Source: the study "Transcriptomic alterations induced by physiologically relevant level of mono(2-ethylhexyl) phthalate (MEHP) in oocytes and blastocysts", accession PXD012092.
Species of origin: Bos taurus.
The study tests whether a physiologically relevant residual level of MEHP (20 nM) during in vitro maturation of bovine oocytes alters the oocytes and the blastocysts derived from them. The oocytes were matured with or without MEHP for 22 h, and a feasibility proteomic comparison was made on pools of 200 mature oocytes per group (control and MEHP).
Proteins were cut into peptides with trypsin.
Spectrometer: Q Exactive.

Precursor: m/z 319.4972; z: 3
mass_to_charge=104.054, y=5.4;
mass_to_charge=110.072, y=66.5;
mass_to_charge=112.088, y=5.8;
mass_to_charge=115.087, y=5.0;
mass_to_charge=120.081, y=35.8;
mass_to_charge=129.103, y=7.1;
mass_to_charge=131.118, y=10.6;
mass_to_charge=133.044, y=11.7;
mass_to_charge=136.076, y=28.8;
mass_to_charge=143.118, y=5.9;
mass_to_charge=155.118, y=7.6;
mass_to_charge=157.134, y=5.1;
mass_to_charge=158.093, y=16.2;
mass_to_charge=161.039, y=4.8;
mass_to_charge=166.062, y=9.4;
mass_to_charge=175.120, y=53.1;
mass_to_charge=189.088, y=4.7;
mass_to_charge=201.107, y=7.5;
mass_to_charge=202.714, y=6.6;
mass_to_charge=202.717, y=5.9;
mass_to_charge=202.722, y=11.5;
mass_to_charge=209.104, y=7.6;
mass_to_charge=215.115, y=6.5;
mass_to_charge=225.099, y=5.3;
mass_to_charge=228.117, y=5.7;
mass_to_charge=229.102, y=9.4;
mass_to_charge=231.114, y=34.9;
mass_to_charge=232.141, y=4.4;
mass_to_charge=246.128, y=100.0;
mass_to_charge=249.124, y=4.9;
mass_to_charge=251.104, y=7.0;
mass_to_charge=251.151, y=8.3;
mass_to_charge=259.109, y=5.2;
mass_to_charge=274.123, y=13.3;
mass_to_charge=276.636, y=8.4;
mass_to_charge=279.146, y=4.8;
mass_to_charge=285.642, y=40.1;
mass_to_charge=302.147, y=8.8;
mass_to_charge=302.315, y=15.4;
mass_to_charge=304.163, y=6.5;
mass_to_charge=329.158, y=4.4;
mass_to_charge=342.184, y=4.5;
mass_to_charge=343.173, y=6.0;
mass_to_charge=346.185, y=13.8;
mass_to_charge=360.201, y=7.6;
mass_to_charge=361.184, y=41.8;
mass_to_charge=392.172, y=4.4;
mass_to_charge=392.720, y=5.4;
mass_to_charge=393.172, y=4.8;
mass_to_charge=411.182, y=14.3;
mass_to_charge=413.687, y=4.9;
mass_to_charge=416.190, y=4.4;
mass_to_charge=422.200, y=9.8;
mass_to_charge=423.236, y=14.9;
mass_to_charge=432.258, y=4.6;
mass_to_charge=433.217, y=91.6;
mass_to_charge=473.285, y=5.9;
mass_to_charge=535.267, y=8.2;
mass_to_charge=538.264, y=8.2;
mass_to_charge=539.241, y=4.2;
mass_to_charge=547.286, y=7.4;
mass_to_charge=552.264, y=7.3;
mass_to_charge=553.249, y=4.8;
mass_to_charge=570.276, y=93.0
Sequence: IC(+57.02)IHSNGR
ID confidence: very high
Modifications: carbamidomethylation on C2; Chemical formula: C38H65N15O12S; Intensity explained: 60%; Backbone bonds with an ion: 7 of 7; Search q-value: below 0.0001; From protein: Cathepsin B (CTSB, P07688); Position in protein: 121-128; Organism: Bos taurus; Observed mass: 955.470 Da; Order not fixed by the main ion series: none
Annotated peaks: 110.072 Imm-H; 112.088 Imm-R-NH3; 133.044 Imm-C(cam); 158.093 y1-NH3; 175.120 y1; 215.115 y2-NH3; 225.099 internal-HS; 232.141 y2; 246.128 a2; 251.151 internal-IH; 274.123 b2; 276.636 y5-H2O(2+); 285.642 y5(2+); 329.158 y3-NH3; 342.184 y6(2+); 346.185 y3; 411.182 internal-C(+57.02)IH; 413.687 y7-NH3(2+); 416.190 y4-NH3; 422.200 y7(2+); 433.217 y4; 552.264 y5-H2O; 553.249 y5-NH3; 570.276 y5